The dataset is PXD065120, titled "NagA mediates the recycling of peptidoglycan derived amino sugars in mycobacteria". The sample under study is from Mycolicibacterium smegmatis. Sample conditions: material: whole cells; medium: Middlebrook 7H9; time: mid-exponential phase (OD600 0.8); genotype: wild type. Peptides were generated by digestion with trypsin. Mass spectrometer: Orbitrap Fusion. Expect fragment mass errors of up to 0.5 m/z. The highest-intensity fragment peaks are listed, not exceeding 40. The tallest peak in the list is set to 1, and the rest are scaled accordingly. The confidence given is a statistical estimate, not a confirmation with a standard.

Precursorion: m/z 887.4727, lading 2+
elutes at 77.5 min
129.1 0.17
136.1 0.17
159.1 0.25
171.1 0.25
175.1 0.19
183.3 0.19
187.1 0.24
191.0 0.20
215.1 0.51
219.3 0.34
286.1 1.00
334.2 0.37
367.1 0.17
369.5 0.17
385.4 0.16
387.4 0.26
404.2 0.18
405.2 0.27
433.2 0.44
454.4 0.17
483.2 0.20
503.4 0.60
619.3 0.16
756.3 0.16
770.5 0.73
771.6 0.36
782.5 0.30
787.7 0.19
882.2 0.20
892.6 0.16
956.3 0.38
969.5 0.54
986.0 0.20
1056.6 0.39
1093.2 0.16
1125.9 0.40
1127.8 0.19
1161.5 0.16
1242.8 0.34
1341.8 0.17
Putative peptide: VDAFVDASGAAPAVVSGIK
Confidence: almost certain, 99%
Elemental formula: C79H128N20O26 | Error: -0.0 ppm | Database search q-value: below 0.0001 | Neutral mass: 1772.931 Da | Residues whose order the peaks leave open: V1-D2, G9-A11, P12-V14, S16-K19
Annotated peaks: 129.1 = y1-H2O+, 187.1 = a2+, 215.1 = b2+, 286.1 = b3+, 404.2 = y4+, 405.2 = a4+, 433.2 = b4+, 503.4 = y5+, 619.3 = a6+, 770.5 = y8+, 771.6 = y8+ iso1, 969.5 = y11+, 1056.6 = y12+, 1127.8 = y13+, 1242.8 = y14+, 1341.8 = y15+